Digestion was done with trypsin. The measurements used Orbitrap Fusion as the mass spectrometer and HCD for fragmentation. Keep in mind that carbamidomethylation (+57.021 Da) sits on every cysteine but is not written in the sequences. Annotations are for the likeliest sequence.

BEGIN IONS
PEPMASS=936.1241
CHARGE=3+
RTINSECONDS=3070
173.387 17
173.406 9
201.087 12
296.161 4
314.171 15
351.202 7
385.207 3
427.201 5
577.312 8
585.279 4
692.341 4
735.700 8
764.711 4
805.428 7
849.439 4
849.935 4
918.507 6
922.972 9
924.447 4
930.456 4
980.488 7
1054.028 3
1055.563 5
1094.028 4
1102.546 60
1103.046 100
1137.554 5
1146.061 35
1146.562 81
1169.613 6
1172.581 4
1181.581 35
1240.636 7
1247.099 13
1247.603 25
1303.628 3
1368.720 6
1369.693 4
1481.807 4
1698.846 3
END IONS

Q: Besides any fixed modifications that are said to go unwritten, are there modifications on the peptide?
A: None.

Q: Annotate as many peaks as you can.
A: y19^2+ 13C = 1103.046, y20^2+ 13C = 1146.562, y19^2+ = 1102.546, y20^2+ = 1146.061, y21^2+ = 1181.581, y22^2+ 13C = 1247.603, b3 = 314.171, y22^2+ = 1247.099, b2 = 201.087, y16^2+ = 922.972, y5 = 577.312, y7 = 805.428, y11 = 1240.636, y17^2+ = 980.488, y10 = 1169.613, y12 = 1368.720, y8 = 918.507, b4-H2O = 427.201, y20-NH3^2+ = 1137.554, y9 = 1055.563, b3-H2O = 296.161, y15^2+ 13C = 849.935, y21-H2O^2+ = 1172.581, y6 = 692.341, y19-NH3^2+ = 1094.028, y13 = 1481.807, b6-H2O = 585.279, y15^2+ = 849.439, p-NH3^3+ = 930.456, y23^2+ = 1303.628, y18^2+ = 1054.028

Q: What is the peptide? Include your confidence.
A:
1) EALMASPFDFSELQANHILDMTLGR - confident, 99%

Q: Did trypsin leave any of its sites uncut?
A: No, none.

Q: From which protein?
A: DNA topoisomerase (ATP-hydrolyzing) (gyrA, A0A0D8FTI6), residues 412 to 436.

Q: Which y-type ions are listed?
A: y5, y6, y7, y8, y9, y10, y11, y12, y13, y15, y16, y17, y18, y19, y20, y21, y22 and y23.

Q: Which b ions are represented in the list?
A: b2 and b3.